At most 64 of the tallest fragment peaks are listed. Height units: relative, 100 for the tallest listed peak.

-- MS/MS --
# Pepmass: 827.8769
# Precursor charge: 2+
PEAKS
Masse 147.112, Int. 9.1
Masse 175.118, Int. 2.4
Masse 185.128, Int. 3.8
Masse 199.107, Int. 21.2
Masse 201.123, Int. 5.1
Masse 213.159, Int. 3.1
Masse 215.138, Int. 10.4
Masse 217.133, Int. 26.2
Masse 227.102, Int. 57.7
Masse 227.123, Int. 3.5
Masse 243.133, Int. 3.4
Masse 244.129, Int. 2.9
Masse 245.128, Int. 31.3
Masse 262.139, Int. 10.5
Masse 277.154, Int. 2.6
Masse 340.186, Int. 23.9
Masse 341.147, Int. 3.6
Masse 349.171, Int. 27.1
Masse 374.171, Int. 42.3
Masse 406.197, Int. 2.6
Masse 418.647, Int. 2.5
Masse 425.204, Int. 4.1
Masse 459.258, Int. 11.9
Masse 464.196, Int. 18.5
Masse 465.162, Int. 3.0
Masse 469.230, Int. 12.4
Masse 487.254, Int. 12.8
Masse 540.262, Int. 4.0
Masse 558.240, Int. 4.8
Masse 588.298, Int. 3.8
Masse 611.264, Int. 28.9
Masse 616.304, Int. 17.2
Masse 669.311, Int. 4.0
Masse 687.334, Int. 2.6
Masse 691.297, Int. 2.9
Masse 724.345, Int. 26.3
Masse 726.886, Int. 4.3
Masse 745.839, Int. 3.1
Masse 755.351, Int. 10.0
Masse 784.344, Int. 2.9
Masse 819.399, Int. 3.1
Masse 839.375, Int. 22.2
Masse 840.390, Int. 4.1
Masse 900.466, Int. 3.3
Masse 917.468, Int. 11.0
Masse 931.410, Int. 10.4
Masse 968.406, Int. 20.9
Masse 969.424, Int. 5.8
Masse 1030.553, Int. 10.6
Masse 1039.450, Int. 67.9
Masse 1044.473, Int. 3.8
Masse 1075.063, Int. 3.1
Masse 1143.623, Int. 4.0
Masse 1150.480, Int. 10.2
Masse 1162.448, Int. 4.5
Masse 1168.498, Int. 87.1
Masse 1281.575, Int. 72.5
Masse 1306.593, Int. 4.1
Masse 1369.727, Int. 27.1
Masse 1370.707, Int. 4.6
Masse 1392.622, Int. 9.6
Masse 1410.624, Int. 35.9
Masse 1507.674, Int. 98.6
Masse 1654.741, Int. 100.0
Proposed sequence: FPELEAEDIFDSDK
Assignment confidence: very strong, 99%
Elemental formula: C74H107N15O28 | Calculated mass: 1653.7410 Da | Bonds covered: 13 of 13 | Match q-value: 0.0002 | Species: Homo sapiens | Measured neutral mass: 1653.739 Da
Peak annotations: 147.112 y1 | 199.107 PE-CO internal | 215.138 EL-CO internal | 217.133 a2 | 227.102 PE internal | 243.133 EL internal | 244.129 y2-H2O | 245.128 b2 | 262.139 y2 | 340.186 PEL internal | 349.171 y3 | 374.171 b3 | 459.258 a4 | 464.196 y4 | 465.162 FDSD internal | 469.230 PELE internal | 487.254 b4 | 540.262 PELEA internal | 611.264 y5 | 669.311 PELEAE internal | 687.334 b6 | 724.345 y6 | 839.375 y7 | 931.410 b8 | 1039.450 y9 | 1150.480 y10-H2O | 1168.498 y10 | 1281.575 y11 | 1392.622 y12-H2O | 1410.624 y12 | 1507.674 y13 | 1654.741 precursor

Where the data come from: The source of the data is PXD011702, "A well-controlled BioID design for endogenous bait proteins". The sample was sourced from Homo sapiens. Enzyme used for proteolysis: trypsin. Mass spectrometer: Q Exactive. Processing: isotope clusters collapsed and converted to charge 1; other peaks left as measured.